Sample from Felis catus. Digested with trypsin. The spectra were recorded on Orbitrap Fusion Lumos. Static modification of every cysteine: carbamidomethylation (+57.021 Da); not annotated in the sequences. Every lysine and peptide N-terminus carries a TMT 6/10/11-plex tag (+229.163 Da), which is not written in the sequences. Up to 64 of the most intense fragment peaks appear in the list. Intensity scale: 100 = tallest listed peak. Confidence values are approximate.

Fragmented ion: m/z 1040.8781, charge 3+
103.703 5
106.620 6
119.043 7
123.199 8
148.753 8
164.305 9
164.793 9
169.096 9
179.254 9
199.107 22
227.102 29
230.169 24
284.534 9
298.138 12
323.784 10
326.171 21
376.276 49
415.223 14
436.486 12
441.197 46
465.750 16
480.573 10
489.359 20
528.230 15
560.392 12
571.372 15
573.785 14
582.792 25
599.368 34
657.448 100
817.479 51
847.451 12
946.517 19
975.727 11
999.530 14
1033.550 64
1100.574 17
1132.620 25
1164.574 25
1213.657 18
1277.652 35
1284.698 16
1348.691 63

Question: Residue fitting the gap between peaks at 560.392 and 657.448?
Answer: The separation is 97.056, consistent with proline (P) at residue mass 97.053.

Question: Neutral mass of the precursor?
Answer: 3119.612 Da, which is the difference m/z − 1.00728 multiplied by 3.

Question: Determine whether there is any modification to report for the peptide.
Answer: Yes, it is modified: oxidation on M5.

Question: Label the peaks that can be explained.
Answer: 376.276 y1 | 489.359 y2 | 560.392 y3 | 657.448 y4 | 817.479 y5 | 946.517 y6 | 1033.550 y7 | 1132.620 y8 | 599.368 b4 | 847.451 b6 | 1164.574 b9 | 1277.652 b10 | 1348.691 b11 | 999.530 b8-CH4SO | 1100.574 b9-CH4SO | 1213.657 b10-CH4SO | 1284.698 b11-CH4SO | 571.372 a4 | 169.096 internal AP | 199.107 internal PE-CO | 227.102 internal PE | 298.138 internal APE | 326.171 internal PEV | 441.197 internal PEVD | 528.230 internal PEVDS | 230.169 cleaved tag

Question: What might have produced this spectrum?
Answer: AQGIM(+15.99)TTDTLAPEVDSLVSECPALK
Conf.: confident, 99%
Alternatives: none

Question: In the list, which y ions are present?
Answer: y1, y2, y3, y4, y5, y6, y7 and y8.

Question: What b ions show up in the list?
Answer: b4, b6, b9, b10 and b11.

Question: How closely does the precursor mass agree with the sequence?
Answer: Calculated m/z: 1040.8785; error: -0.4 ppm.